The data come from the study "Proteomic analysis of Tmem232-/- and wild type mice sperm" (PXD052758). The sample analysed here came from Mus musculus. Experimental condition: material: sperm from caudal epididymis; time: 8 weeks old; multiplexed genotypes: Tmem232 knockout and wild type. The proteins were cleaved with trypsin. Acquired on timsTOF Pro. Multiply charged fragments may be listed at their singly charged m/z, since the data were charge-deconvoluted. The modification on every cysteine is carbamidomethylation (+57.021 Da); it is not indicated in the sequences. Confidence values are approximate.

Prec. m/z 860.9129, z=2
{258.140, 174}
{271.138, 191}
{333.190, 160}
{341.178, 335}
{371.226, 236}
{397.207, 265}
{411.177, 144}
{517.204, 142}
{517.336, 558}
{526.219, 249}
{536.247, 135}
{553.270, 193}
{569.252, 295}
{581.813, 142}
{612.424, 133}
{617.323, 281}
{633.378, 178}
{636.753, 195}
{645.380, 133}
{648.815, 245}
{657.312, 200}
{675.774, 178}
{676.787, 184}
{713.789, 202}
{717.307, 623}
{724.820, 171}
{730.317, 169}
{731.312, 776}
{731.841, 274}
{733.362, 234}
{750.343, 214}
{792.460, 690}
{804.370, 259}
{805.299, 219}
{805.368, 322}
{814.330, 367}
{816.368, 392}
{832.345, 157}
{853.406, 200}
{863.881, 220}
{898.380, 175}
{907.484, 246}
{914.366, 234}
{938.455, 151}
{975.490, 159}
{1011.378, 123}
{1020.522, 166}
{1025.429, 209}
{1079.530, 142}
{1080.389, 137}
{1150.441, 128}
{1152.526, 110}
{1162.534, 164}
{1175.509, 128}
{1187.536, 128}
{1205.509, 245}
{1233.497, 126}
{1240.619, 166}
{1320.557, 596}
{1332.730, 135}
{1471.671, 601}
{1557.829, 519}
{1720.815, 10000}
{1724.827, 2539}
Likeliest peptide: IHCDCKDFQGSLIK
ID confidence: fairly confident
Mass error: +2.3 ppm | Cleavages seen: 6 of 13 | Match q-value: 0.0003 | Observed mass: 1719.811 Da
Peak annotations:
b3 411.177
y5 517.336
b12(2+) 731.312
y7 792.460
y13(2+) 804.370
b6 814.330
y8 907.484
p 1720.815